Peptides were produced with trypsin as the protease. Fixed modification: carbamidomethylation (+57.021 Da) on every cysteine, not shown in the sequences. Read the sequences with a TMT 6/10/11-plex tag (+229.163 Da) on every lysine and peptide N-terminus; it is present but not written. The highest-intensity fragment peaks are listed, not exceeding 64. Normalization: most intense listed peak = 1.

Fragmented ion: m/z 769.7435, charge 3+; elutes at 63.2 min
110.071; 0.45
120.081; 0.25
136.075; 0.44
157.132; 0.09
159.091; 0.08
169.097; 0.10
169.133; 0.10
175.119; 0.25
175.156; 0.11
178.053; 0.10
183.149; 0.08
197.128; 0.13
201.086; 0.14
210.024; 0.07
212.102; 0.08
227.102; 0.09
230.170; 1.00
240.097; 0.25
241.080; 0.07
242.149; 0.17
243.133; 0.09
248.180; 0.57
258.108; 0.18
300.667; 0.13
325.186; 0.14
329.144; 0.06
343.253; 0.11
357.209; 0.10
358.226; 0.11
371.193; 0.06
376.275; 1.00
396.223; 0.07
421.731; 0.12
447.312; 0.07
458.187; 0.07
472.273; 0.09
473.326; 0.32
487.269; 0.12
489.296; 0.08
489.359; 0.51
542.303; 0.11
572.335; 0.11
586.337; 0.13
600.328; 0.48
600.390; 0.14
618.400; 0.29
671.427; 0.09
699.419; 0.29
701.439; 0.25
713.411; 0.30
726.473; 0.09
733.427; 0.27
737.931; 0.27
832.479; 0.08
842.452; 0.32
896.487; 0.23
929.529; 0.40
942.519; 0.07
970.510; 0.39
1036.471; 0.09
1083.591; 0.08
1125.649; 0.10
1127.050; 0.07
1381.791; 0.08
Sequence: QNQLEQLAEQYDELK (secure, 99%)
PTMs: only the fixed ones | Chemical formula: C95[13C]8H165N23[15N]2O34 | Calculated monoisotopic mass: 2306.2160 Da | Intensity explained: 47% | Bond coverage: 12 of 14 | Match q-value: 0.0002 | Residues whose order the peaks leave open: A8-Q10
Marked peaks: 376.275 = y1, 489.359 = y2, 618.400 = y3, 733.427 = y4, 896.487 = y5, 358.226 = b1, 472.273 = b2, 600.328 = b3, 713.411 = b4, 842.452 = b5, 970.510 = b6, 1083.591 = b7, 600.390 = y3-H2O, 572.335 = a3, 942.519 = a6, 329.144 = internal AEQ, 371.193 = internal QLE, 136.075 = immonium Y, 230.170 = whole tag